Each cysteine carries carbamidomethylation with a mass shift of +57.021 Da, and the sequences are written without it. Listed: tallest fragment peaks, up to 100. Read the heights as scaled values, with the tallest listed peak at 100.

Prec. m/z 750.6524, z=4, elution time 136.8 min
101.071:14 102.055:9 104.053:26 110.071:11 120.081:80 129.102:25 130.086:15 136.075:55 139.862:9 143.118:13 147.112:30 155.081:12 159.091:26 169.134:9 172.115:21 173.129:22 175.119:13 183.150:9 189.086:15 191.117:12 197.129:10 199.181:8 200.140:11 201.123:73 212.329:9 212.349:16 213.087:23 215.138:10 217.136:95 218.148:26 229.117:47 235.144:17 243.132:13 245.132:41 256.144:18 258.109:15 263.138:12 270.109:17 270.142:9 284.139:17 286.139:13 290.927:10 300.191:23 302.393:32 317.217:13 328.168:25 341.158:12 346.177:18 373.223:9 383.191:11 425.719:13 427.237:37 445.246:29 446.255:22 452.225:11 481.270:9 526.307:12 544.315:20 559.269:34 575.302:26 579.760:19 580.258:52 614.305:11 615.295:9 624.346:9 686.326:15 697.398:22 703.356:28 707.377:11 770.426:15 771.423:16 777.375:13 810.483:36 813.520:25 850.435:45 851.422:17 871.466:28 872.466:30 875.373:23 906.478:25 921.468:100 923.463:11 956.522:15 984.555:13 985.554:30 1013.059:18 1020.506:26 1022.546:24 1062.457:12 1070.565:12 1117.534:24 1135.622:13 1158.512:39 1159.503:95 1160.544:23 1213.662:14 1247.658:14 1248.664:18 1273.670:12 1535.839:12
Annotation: 101.071 Q immonium, 102.055 E immonium, 104.053 M immonium, 110.071 H immonium, 120.081 F immonium, 129.102 y1-H2O, 130.086 y1-NH3, 136.075 Y immonium, 147.112 y1, 155.081 int GP, 197.129 int IT-H2O, 200.140 y2-H2O, 201.123 y2-NH3, 213.087 int PD, 215.138 int IT, 217.136 a2, 218.148 y2, 229.117 int DL, 235.144 int VY-CO, 245.132 b2, 258.109 int QE, 263.138 int VY, 270.109 int GPD, 300.191 y3-NH3, 317.217 y3, 328.168 b3-H2O, 346.177 b3, 383.191 int GPDL, 425.719 y7 2+, 427.237 b4-H2O, 445.246 b4, 446.255 y4, 452.225 y8-H2O 2+, 526.307 b5-H2O, 544.315 b5, 575.302 y5, 624.346 y11 2+, 686.326 y6-NH3, 703.356 y6, 707.377 b6, 850.435 y7, 906.478 y16 2+, 921.468 y8, 1247.658 y11, 1248.664 y11 M+1
Assignment: MITVVYGPDLVNISHLNLVAFQEEVAK
Confidence: 0.99
Elemental formula: C137H219N33O40S; Precursor error: -1.1 ppm; Explained intensity: 53%; Bond coverage: 15 of 26; Order taken from the database: M1-I2, G7-V11, N12-L16, N17-V19

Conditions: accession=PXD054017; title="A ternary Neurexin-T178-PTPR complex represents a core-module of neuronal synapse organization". Organisms in this study: Mus musculus and Rattus norvegicus. Conditions of this sample: material: brain membrane fraction; treatment: none (input membranes); method: Q Exactive HF-X, HCD top25. The digest was prepared with trypsin. Fragmentation by HCD.